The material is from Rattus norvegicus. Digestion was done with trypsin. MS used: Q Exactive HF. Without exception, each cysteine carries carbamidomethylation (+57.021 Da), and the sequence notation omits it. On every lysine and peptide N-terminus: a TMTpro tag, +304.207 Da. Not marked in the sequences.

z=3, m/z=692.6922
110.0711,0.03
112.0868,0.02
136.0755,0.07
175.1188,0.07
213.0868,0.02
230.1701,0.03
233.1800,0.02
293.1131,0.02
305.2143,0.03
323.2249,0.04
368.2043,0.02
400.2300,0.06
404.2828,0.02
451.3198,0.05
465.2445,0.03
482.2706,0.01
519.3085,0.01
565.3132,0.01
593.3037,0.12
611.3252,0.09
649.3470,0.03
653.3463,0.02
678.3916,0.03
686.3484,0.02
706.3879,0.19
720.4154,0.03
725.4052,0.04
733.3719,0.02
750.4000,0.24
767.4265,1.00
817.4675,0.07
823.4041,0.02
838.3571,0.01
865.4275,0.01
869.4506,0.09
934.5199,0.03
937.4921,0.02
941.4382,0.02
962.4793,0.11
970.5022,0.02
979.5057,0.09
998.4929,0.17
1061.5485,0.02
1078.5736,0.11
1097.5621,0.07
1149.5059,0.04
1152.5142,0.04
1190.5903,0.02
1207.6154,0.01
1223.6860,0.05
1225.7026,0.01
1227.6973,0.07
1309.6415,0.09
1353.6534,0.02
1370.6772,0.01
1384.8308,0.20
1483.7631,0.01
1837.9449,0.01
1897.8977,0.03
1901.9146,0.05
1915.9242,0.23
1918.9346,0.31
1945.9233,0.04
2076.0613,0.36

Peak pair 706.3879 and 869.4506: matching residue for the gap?
gap=163.0627; residue=tyrosine (Y); residue mass=163.0633

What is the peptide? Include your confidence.
CQLYEVPDPNRPQR, almost certain

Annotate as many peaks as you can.
112.0868 [Imm-R-NH3], 136.0755 [Imm-Y], 175.1188 [y1], 213.0868 [internal PD], 293.1131 [internal YE], 305.2143 [intact tag], 368.2043 [internal PNR], 400.2300 [y3], 465.2445 [b1], 565.3132 [a2], 593.3037 [b2], 653.3463 [y5-NH3], 678.3916 [a3], 706.3879 [b3], 750.4000 [y6-NH3], 767.4265 [y6], 865.4275 [y7-NH3], 869.4506 [b4], 962.4793 [y8-NH3], 970.5022 [a5], 979.5057 [y8], 998.4929 [b5], 1061.5485 [y9-NH3], 1078.5736 [y9], 1097.5621 [b6], 1190.5903 [y10-NH3], 1207.6154 [y10], 1309.6415 [b8], 1353.6534 [y11-NH3], 1370.6772 [y11], 1483.7631 [y12], 2076.0613 [parent]